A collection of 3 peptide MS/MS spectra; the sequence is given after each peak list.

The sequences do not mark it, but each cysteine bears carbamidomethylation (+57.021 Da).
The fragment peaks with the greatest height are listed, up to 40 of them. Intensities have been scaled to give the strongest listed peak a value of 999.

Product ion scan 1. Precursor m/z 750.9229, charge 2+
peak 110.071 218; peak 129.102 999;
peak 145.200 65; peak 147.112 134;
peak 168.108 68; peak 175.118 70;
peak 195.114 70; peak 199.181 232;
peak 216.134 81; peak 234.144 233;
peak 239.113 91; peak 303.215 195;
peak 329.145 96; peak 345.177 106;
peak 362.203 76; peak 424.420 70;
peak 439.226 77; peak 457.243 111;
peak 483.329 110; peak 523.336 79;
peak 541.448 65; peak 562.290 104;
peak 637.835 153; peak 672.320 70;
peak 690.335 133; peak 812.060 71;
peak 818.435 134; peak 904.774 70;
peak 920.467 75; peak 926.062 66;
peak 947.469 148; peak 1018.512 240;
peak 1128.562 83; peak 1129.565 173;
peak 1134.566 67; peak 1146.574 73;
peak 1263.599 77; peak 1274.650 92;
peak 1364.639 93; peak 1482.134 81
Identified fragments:
- 147.11: y1
- 234.14: y2
- 362.20: y3
- 562.29: y5
- 690.34: y6
- 818.44: y7
- 947.47: y8
- 1018.51: y9
- 1146.57: y10
- 1274.65: y11
- 637.84: y11++
- 483.33: b4
- 129.10: y1-H2O
- 216.13: y2-H2O
- 345.18: y3-NH3
- 672.32: y6-H2O
- 1128.56: y10-H2O
- 1129.57: y10-NH3
- 199.18: a2
- 329.15: QAE internal
- 457.24: KQAE internal
Proposed sequence: LLKQAEKQAEQSK
Chance of being right: 99%
Modified residues: none | Theoretical neutral mass: 1499.8308 Da | Precursor mass error: +0.3 ppm

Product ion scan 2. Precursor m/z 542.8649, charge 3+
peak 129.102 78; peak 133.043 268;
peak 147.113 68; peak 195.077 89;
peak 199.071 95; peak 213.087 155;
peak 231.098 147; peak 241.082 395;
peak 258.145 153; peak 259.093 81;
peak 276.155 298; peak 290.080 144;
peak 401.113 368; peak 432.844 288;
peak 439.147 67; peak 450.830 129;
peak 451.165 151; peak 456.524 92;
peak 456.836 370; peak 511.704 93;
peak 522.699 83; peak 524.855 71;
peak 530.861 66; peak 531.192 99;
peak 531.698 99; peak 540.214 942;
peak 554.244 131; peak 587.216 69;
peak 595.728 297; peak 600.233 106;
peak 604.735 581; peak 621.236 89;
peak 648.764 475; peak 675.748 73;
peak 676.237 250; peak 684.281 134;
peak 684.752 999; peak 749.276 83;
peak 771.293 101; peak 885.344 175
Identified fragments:
- 147.11: y1
- 276.16: y2
- 554.24: y4
- 771.29: y6
- 885.34: y7
- 511.70: y8++
- 540.21: y9++
- 604.74: y10++
- 684.75: y11++
- 456.84: y11+++
- 749.28: y12++
- 259.09: b2
- 129.10: y1-H2O
- 258.15: y2-H2O
- 531.70: y9-NH3++
- 595.73: y10-H2O++
- 675.75: y11-H2O++
- 676.24: y11-NH3++
- 241.08: b2-H2O
- 401.11: b3-H2O
- 231.10: a2
- 290.08: EC internal
- 133.04: C(cam) immonium
Proposed sequence: EECEGHNGCYDEK
Chance of being right: 99%
Modified residues: only the fixed ones | Theoretical neutral mass: 1625.5722 Da | Precursor mass error: +0.4 ppm

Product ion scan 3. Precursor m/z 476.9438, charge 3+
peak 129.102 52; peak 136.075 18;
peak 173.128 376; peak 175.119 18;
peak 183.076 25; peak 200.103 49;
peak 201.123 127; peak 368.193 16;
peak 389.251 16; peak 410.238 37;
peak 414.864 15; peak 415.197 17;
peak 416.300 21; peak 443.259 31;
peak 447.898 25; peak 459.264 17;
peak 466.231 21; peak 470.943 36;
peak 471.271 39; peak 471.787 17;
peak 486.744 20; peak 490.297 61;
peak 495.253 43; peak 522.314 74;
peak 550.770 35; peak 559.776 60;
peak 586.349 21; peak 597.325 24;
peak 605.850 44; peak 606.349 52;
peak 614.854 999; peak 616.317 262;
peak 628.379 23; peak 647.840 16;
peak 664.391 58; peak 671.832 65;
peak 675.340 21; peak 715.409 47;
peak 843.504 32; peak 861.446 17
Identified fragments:
- 175.12: y1
- 416.30: y3
- 628.38: y5
- 715.41: y6
- 843.50: y7
- 471.79: y8++
- 522.31: y9++
- 586.35: y10++
- 614.85: y11++
- 410.24: y11+++
- 664.39: y12++
- 443.26: y12+++
- 201.12: b2
- 605.85: y11-H2O++
- 606.35: y11-NH3++
- 368.19: b4-H2O
- 173.13: a2
- 470.94: precursor-H2O+++
- 471.27: precursor-NH3+++
Proposed sequence: TVGQTVKSPDKLR
Chance of being right: 99%
Modified residues: none | Theoretical neutral mass: 1427.8096 Da | Precursor mass error: -0.0 ppm

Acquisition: Sample conditions: run type: standard. Frag. method: HCD. Origin: chemical peptide synthesis.